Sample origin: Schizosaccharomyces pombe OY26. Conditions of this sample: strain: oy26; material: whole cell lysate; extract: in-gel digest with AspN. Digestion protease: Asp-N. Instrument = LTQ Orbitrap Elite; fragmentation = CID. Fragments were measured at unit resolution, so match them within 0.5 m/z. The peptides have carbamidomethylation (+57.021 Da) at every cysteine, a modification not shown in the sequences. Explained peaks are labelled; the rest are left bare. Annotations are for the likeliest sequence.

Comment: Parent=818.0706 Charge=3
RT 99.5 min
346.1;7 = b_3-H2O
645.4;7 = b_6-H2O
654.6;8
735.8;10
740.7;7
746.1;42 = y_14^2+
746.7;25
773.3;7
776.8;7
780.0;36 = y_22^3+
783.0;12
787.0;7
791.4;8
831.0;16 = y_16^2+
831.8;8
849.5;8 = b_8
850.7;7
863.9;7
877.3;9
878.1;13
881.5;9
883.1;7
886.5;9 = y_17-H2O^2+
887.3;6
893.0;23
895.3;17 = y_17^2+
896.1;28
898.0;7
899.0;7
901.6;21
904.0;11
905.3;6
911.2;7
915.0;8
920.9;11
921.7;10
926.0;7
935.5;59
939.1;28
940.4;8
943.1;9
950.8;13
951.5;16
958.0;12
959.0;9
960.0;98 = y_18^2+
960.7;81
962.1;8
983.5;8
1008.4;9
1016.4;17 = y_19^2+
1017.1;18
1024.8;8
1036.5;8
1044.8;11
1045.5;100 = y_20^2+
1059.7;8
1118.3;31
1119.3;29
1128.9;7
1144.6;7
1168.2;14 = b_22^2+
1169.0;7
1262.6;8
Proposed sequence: DTFGIEEGLMTTVHATTATQ[Deamidated]KTV 55%; something unlisted 45%
Observed mass: 2451.190 Da